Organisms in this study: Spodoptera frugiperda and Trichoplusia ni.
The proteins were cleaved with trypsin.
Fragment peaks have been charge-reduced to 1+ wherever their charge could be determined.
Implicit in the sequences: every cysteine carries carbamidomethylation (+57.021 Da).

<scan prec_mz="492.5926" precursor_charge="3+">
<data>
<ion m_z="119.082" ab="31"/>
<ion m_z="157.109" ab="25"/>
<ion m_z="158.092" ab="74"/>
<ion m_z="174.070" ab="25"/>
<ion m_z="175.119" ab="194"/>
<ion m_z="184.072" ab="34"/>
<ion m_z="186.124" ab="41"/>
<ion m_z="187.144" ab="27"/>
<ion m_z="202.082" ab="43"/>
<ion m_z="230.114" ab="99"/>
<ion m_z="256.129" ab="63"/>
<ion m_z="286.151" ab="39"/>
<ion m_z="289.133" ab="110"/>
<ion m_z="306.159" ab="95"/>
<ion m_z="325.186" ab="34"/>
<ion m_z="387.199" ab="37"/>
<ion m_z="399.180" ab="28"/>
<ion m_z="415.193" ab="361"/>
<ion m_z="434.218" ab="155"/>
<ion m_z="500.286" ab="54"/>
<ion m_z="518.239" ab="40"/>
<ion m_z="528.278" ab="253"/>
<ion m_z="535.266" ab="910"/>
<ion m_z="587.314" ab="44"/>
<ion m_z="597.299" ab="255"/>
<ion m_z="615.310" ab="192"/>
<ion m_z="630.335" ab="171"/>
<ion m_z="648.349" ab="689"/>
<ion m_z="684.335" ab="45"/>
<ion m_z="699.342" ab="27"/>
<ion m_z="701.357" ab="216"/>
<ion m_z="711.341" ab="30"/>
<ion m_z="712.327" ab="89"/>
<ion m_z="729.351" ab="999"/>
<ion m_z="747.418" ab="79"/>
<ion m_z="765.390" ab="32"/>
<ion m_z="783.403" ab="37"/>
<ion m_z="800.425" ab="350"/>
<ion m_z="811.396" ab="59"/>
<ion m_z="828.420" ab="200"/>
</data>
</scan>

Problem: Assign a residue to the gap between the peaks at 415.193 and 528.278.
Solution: The peaks are 113.085 apart, matching leucine or isoleucine (L/I) with residue mass 113.084.

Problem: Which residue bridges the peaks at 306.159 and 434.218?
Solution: The difference is 128.059, which corresponds to glutamine (Q), residue mass 128.059.

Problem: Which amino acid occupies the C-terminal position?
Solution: Residue: arginine (R).

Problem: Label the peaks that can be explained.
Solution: 175.119: y1 | 306.159: y2 | 434.218: y3 | 535.266: y4 | 648.349: y5 | 747.418: y6 | 286.151: b2 | 415.193: b3 | 528.278: b4 | 615.310: b5 | 729.351: b6 | 828.420: b7 | 157.109: y1-H2O | 158.092: y1-NH3 | 289.133: y2-NH3 | 518.239: y4-NH3 | 630.335: y5-H2O | 256.129: b4-NH3^2 | 597.299: b5-H2O | 711.341: b6-H2O | 712.327: b6-NH3 | 811.396: b7-NH3 | 387.199: a3 | 500.286: a4 | 587.314: a5 | 701.357: a6 | 800.425: a7 | 184.072: SN-H2O internal | 202.082: SN internal | 230.114: TQ internal

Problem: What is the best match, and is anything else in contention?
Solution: REELSNVLTQMR 0.99

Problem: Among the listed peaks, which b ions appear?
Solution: b2, b3, b4, b5, b6 and b7.

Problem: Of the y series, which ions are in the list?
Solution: y1, y2, y3, y4, y5 and y6.